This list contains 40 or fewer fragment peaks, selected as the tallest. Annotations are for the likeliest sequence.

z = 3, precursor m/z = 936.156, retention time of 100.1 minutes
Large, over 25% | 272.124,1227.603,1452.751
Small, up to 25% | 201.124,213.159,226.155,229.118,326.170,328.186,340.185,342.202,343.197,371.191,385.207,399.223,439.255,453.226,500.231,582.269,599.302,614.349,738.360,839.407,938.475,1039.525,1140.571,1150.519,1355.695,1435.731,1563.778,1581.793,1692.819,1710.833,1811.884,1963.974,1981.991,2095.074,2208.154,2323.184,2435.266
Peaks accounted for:
y(3) +MFR	453.226
y(4) +E	582.269
y(6) +GV	738.360
y(7) +T	839.407
y(8) +V	938.475
y(9) +T	1039.525
y(10) +T	1140.571
y(11) +S	1227.603
y(12) +K	1355.695
y(13) +P	1452.751
y(14) +E	1581.793
y(15) +E	1710.833
y(16) +T	1811.884
y(18) +GL	1981.991
y(19) +I	2095.074
y(20) +I	2208.154
y(21) +D	2323.184
b(3) +VGD	272.124
b(4) +V	371.191
b(6) +ID	599.302
y(13)-17	1435.731
y(14)-18	1563.778
y(15)-18	1692.819
y(18)-18	1963.974
a(4)	343.197
int. TV	201.124
int. VI	213.159
int. PK	226.155
int. ID	229.118
int. DVI	328.186
int. IDI	342.202
int. GDVI	385.207
int. DIIG	399.223
int. PKSTTV	614.349
Candidates, best first:
- VGDVIDIIGLTEEPKSTTVTGVEMFR, 99%
Modified residues: none
Formula: C123H204N30O42S
Calculated monoisotopic mass: 2805.4470 Da
Share of listed intensity explained: 94%
Bond coverage: 19 of 25
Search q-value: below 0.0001
Source protein: Elongation factor Tu (tuf, A0A0B6AH72)
Position in protein: 240-265
Protein's organism: Priestia megaterium
Observed mass: 2805.446 Da
Order not shown by the fragments: V1-D3, G9-L10, G21-V22, M24-R26

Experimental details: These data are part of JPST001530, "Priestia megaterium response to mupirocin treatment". Species sampled: Priestia megaterium NBRC 15308 = ATCC 14581. Sample conditions: strain: NBRC 15308 (ATCC 14581). For digestion, trypsin was used. Source instrument: Q Exactive.